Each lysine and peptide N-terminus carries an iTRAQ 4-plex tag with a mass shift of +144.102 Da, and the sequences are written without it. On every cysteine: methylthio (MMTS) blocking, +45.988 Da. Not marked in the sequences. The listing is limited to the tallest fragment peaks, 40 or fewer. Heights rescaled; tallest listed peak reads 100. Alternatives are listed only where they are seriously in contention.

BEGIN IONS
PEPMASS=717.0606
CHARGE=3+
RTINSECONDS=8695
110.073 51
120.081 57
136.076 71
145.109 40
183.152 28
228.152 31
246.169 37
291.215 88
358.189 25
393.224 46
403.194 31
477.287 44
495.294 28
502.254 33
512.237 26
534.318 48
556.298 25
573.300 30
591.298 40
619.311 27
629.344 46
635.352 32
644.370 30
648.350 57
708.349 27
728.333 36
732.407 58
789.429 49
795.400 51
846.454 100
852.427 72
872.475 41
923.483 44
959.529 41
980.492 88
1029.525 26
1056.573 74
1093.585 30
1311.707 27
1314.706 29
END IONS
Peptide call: TFPTGFGAGLPLGGPTGWK, probability 99%
Chemical formula: C97[13C]6H153N23[15N]2O25
Precursor error: -0.5 ppm
Intensity explained: 61%
Protein match: Type IV pilin biogenesis protein (DN052_02165, A0A2W1K4W9)
Organism: Acidithiobacillus ferrooxidans
Measured neutral mass: 2148.160 Da
Residues whose order the peaks leave open: T1-F2, P3-G5
Explained peaks: 846.45: y7 | 291.22: y1 | 980.49: b9 | 1056.57: y9 | 852.43: b7 | 732.41: y5 | 120.08: immonium F | 648.35: b5 | 795.40: b6 | 789.43: y6 | 534.32: y3 | 393.22: b2 | 477.29: y2 | 923.48: b8 | 959.53: y8 | 145.11: tag ion | 635.35: y4 | 403.19: FPTG internal | 1093.59: b10 | 358.19: y5-NH3++

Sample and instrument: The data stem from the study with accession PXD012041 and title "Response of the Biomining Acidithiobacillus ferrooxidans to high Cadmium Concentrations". The analysed material came from Acidithiobacillus ferrooxidans ATCC 53993. Recorded for this sample: strain: ATCC 53993; material: cells; itraq mix: control (114), adapted to 100 mM CdSO4 (115), 60 min shock in 75 mM CdSO4 (116). Proteolysis was carried out with trypsin. The data come from TripleTOF 5600.